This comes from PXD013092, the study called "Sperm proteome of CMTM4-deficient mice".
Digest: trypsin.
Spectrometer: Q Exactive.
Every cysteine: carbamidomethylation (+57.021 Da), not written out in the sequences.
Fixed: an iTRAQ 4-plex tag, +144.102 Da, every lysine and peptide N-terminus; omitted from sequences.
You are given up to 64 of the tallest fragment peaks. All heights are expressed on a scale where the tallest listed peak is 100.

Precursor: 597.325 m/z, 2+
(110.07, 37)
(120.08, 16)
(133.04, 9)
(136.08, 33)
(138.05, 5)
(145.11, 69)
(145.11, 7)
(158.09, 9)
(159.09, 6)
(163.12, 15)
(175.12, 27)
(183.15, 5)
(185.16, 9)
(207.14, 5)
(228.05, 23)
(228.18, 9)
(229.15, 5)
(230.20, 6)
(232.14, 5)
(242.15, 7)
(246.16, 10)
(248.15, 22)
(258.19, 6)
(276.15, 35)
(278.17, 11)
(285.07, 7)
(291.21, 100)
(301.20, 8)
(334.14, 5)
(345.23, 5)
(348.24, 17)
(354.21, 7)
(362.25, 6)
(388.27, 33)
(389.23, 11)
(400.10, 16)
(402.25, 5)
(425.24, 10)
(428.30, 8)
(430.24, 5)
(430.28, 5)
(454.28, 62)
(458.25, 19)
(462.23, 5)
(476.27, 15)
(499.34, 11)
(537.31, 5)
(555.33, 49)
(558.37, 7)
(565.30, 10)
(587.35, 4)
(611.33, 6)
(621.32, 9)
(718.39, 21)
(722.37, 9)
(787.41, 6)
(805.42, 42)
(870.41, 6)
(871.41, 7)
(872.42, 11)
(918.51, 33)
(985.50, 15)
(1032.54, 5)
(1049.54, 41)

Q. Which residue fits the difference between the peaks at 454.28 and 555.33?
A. The peaks are 101.05 apart, matching threonine (T) with residue mass 101.05.

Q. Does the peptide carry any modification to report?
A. No, there is none to report.

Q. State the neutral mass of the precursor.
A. Result 1192.635 Da; calc: (m/z − 1.00728) × 2.

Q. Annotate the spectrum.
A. 291.21: y1 +K | 454.28: y2 +Y | 555.33: y3 +T | 718.39: y4 +Y | 805.42: y5 +S | 918.51: y6 +L | 276.15: b1 +M | 389.23: b2 +L | 476.27: b3 +S | 537.31: y3-H2O | 787.41: y5-H2O | 458.25: b3-H2O | 621.32: b4-H2O | 722.37: b5-H2O | 248.15: a1 | 136.08: immonium Y | 145.11: whole tag

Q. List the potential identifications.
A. MLSYTYK
Conf.: 0.99

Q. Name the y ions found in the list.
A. y1, y2, y3, y4, y5 and y6.

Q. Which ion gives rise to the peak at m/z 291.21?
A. What appears at m/z 291.21 is y1, namely the last residue (K), charge 1+.